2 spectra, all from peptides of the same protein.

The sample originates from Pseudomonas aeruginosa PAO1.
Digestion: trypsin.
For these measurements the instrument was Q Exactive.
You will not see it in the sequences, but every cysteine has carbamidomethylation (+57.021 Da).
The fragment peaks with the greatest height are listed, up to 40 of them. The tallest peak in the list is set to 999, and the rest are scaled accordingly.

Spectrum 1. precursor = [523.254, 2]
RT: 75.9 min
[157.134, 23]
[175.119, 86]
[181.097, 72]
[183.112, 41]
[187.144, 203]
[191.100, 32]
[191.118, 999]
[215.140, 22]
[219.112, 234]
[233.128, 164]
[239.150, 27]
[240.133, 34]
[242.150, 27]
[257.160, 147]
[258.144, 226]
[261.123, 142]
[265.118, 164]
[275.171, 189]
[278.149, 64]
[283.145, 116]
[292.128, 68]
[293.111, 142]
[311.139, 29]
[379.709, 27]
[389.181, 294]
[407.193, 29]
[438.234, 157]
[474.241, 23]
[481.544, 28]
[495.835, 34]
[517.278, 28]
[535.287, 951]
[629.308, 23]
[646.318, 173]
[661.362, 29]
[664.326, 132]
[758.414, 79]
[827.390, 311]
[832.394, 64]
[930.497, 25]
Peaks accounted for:
191.118: a2
219.112: b2
233.128: int PY-CO
257.160: y2-H2O
258.144: y2-NH3
261.123: int PY
265.118: int YE-CO
275.171: y2
283.145: int FY-CO
292.128: int YQ
293.111: int YE
311.139: int FY
389.181: int PYQ
438.234: y3
517.278: y4-H2O
535.287: y4
646.318: y5-H2O
664.326: y5
827.390: y6
Sequences that fit:
1. AFYEPYQK (99%)

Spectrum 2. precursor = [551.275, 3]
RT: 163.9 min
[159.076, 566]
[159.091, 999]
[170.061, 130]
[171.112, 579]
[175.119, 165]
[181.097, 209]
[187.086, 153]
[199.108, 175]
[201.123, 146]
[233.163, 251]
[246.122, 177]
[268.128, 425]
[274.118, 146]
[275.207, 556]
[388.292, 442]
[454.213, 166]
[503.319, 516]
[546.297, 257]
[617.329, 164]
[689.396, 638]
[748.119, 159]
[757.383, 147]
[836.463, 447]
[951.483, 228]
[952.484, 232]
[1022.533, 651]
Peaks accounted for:
159.076: b2
159.091: imm W
171.112: int PT-CO
181.097: int PT-H2O
199.108: int PT
246.122: int SW-CO
274.118: int SW
275.207: y2
388.292: y3
503.319: y4
689.396: y5
836.463: y6
951.483: y7
952.484: y7 isotope
1022.533: y8
Sequences that fit:
1. SAPTSWADFWDIKK (99%)

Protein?
Probable binding protein component of ABC transporter (PA0604, Q9I5T4).

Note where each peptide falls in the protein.
AFYEPYQK (46-53), SAPTSWADFWDIKK (143-156).

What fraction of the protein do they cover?
They account for 22 of the protein's 348 residues (6%).